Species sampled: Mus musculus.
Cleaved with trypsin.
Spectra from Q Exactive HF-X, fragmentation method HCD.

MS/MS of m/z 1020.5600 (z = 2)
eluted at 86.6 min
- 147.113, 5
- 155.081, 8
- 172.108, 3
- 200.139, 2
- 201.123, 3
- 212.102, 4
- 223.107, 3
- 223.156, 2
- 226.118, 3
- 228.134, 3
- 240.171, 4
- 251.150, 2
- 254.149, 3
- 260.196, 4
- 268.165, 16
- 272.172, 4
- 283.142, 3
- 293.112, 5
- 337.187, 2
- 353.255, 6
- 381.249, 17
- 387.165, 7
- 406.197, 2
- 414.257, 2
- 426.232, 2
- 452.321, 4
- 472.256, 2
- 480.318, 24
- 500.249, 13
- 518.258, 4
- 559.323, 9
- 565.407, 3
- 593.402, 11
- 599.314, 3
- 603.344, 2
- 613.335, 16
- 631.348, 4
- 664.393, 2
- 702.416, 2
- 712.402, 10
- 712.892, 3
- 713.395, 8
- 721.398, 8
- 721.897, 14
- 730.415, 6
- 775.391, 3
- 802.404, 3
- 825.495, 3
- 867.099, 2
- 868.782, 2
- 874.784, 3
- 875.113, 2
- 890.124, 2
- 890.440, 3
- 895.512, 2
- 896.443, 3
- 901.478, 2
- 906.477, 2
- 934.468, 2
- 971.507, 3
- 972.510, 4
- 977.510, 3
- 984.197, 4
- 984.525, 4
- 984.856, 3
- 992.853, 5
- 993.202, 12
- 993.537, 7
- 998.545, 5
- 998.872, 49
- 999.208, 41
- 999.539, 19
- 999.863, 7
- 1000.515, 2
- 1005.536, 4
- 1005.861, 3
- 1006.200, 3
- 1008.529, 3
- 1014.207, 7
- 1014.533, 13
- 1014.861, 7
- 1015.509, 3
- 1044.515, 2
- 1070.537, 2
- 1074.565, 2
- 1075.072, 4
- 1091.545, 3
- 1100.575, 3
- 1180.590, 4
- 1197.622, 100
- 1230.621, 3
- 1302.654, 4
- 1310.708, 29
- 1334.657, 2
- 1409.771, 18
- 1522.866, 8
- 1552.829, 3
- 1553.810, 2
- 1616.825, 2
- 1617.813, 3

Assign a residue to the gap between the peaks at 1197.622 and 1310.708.
A gap of 113.086 fits leucine or isoleucine (L/I), residue mass 113.084.

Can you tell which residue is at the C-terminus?
Arginine, symbol R.

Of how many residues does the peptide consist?
The peptide is 19 residues long.

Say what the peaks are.
y2 at 272.172; y5 at 559.323; y7 at 802.404; y8 at 901.478; y9 at 972.510; y10 at 1100.575; y11 at 1197.622; y11 2+ at 599.314; y12 at 1310.708; y13 at 1409.771; y14 at 1522.866; y17 2+ at 895.512; b5 at 518.258; b6 at 631.348; b7 at 730.415; y11-NH3 at 1180.590; b4-H2O at 387.165; b5-H2O at 500.249; b6-H2O at 613.335; b7-H2O at 712.402; b8-H2O at 825.495; a2 at 223.107; a7 at 702.416; int PGL at 268.165; int PGLL at 381.249; int PGLLV at 480.318; int PGLLVI at 593.402

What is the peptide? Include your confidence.
SYPGLLVIPQAVQDSSLPR (0.99)